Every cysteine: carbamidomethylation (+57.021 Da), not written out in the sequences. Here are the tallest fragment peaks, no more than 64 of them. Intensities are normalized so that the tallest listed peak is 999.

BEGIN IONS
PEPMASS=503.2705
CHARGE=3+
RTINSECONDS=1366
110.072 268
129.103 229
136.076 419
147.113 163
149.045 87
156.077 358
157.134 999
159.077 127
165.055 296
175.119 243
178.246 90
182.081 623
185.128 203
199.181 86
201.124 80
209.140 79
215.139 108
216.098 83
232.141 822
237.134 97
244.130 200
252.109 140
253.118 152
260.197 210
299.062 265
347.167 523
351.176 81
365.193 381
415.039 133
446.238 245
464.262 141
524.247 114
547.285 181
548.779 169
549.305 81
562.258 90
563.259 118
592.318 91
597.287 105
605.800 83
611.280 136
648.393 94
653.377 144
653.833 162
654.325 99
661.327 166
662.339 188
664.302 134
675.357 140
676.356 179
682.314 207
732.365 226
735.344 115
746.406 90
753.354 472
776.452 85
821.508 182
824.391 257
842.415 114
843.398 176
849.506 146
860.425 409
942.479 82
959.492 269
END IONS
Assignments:
175.119: y1 +R
232.141: y2 +G
347.167: y3 +N(deam)
446.238: y4 +V
547.285: y5 +T
661.327: y6 +N
732.365: y7 +A
860.425: y8 +Q
959.492: y9 +V
548.779: y10²⁺ +H
605.800: y11²⁺ +N
662.339: y12²⁺ +I
185.128: b2 +AI
842.415: y8-H2O
843.398: y8-NH3
597.287: y11-NH3²⁺
653.833: y12-NH3²⁺
157.134: a2
201.124: internal TV
209.140: internal HV-CO
216.098: internal NT
237.134: internal HV
252.109: internal NH
351.176: internal NHV
365.193: internal INH
464.262: internal INHV
110.072: imm. H
Proposed sequence: AIINHVQANTVN(deam)GR, confident
Modifications: deamidation on N12
Formula: C63H106N22O21
Precursor mass error: -0.4 ppm
Share of listed intensity explained: 50%
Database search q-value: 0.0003
Precursor neutral mass: 1506.790 Da
Stretches of unproven order: A1-I2

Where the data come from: Organism: Moorella thermoacetica ATCC 39073. Cleaved with trypsin. Setup: Orbitrap Fusion Lumos, HCD.